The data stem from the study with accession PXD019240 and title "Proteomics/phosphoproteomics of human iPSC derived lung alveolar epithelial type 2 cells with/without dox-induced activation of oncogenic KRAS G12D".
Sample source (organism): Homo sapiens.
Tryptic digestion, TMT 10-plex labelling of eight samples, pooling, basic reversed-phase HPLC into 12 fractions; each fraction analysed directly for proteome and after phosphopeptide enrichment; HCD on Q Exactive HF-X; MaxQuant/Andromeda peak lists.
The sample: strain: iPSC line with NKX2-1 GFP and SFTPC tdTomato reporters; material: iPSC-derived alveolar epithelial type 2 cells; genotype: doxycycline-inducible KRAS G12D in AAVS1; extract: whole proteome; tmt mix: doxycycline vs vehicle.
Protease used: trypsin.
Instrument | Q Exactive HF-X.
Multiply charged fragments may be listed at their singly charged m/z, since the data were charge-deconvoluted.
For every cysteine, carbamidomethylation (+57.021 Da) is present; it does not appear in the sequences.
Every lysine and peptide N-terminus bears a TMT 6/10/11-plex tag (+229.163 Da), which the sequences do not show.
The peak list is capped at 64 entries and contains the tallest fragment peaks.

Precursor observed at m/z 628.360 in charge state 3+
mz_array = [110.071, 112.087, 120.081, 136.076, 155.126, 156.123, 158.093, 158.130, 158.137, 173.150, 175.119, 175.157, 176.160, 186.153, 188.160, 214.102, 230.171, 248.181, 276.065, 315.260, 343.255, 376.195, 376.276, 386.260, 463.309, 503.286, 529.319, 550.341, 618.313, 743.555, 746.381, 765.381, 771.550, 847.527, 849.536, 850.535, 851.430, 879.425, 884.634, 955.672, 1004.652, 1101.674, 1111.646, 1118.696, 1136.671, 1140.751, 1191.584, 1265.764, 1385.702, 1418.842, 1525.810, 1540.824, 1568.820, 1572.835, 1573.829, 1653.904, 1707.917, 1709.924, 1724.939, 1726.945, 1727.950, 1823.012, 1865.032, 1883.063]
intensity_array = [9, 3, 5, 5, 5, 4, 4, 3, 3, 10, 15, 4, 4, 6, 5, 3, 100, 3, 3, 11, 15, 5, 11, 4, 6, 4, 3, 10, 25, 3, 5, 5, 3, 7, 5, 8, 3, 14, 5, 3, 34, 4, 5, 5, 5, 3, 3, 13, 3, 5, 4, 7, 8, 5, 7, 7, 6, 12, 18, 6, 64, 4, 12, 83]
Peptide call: LCDFNPKSSK
Posterior probability: 0.99
Modifications: only the fixed ones
Chemical formula: C75[13C]12H142N17[15N]3O23S
Calculated mass: 1882.0591 Da
Share of listed intensity explained: 53%
Cleavages seen: 8 of 9
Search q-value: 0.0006
Precursor neutral mass: 1882.058 Da
Peak assignments:
| m/z | ion |
|---|---|
| 376.276 | y1 |
| 463.309 | y2 |
| 550.341 | y3 |
| 1004.652 | y5 |
| 1118.696 | y6 |
| 1265.764 | y7 |
| 1540.824 | y9 |
| 343.255 | b1 |
| 503.286 | b2 |
| 618.313 | b3 |
| 765.381 | b4 |
| 879.425 | b5 |
| 1101.674 | y6-NH3 |
| 315.260 | a1 |
| 851.430 | a5 |
| 1883.063 | p |
| 120.081 | Imm-F |
| 230.171 | tag ion |